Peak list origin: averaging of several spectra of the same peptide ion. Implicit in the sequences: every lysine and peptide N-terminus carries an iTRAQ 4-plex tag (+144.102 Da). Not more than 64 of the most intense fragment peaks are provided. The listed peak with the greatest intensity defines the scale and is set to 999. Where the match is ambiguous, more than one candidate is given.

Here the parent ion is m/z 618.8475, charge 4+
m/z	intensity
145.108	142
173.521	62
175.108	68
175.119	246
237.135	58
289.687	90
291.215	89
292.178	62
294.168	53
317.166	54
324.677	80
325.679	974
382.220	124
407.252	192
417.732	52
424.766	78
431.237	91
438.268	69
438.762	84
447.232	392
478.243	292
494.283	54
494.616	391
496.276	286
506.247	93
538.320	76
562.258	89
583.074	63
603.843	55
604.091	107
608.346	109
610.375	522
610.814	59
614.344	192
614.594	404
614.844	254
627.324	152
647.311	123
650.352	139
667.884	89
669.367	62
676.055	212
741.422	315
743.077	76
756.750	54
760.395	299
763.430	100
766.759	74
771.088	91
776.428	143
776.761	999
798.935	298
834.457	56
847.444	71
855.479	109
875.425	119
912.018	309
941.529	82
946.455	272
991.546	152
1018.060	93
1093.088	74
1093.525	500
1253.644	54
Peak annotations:
ion	m/z
y1	175.12
y4	447.23
y5	562.26
y6	834.46
y6++	417.73
y8++	610.38
y8+++	407.25
y9++	667.88
y10++	741.42
y10+++	494.62
y11++	798.94
y12++	855.48
y13++	912.02
y13+++	608.35
y15++	1018.06
b2	438.27
b4	650.35
b4++	325.68
b5	763.43
b5++	382.22
b6++	438.76
b7	991.55
b7++	496.28
b9	1253.64
b9++	627.32
b13+++	676.06
b15+++	743.08
b16+++	766.76
b4-NH3++	317.17
precursor-H2O++++	614.34
precursor-NH3++++	614.59
cleaved tag	145.11
precursor-NH3++++ iso1	614.84
Sequences that fit: {"HRPDLIDFDKLKDSNAR": 0.99}
PTMs: only the fixed ones; Theoretical neutral mass: 2471.3610 Da; Bond coverage: 12 of 16

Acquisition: The biological material was derived from Plasmodium falciparum. Frag. method: HCD.